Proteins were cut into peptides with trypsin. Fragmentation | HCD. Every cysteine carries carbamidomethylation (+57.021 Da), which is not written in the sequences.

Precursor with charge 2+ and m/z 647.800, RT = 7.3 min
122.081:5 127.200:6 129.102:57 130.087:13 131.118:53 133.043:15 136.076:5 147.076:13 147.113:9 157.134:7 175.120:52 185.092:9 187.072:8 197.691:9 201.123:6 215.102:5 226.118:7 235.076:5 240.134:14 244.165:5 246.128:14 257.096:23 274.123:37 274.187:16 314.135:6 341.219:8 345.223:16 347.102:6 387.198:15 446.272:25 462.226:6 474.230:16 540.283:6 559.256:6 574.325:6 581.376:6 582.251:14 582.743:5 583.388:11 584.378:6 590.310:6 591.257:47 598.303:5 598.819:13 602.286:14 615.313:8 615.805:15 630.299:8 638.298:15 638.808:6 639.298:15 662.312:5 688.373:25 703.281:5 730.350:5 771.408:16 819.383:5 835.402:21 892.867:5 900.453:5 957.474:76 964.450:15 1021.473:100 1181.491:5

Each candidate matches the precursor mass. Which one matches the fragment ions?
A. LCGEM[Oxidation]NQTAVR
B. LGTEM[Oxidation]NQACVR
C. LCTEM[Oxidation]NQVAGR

Answer: A
Matched b and y ions per candidate: 12 for A, 4 for B and 5 for C.

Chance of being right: 0.99
Ion assignments:
133.04  immonium C(cam)
175.12  y1
187.07  int(GE)
246.13  a2
274.12  b2
274.19  y2
345.22  y3
347.10  int(CGE)
446.27  y4
559.26  y10-CH4SO^2
574.33  y5
582.25  y10-H2O^2
582.74  y10-NH3^2
591.26  y10^2
688.37  y6
771.41  y7-CH4SO
835.40  y7
900.45  y8-CH4SO
957.47  y9-CH4SO
964.45  y8
1021.47  y9
1181.49  y10